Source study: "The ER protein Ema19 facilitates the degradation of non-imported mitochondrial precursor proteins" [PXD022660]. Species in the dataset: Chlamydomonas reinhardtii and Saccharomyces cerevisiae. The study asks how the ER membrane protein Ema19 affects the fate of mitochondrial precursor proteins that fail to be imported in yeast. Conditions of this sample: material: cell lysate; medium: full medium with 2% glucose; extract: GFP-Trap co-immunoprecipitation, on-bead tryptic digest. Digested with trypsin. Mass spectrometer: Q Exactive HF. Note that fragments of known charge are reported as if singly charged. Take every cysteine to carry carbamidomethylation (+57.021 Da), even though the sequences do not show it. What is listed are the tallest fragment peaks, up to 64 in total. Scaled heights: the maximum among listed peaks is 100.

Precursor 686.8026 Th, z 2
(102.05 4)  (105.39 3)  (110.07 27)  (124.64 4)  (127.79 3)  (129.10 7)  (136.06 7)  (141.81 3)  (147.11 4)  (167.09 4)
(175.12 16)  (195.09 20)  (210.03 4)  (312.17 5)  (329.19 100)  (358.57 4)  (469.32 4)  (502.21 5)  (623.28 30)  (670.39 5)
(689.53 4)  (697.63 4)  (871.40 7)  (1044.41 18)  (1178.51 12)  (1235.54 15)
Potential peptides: {"HGGSYGQNQDPGR": "fairly confident"}
Modifications: none | Intensity explained: 72% | Bond coverage: 5 of 12 | Protein match: Large ribosomal subunit protein uL3m (MRPL9, P31334) | Residues: 201-213 | Observed mass: 1371.591 Da | Residues the ladder does not order: G3-Y5, G6-D10, P11-G12
Peak assignments: 175.12: y1 | 329.19: y3 | 871.40: y8 | 1178.51: y11 | 1235.54: y12 | 195.09: b2 | 502.21: b5 | 1044.41: b10 | 312.17: y3-NH3 | 167.09: a2 | 110.07: imm. H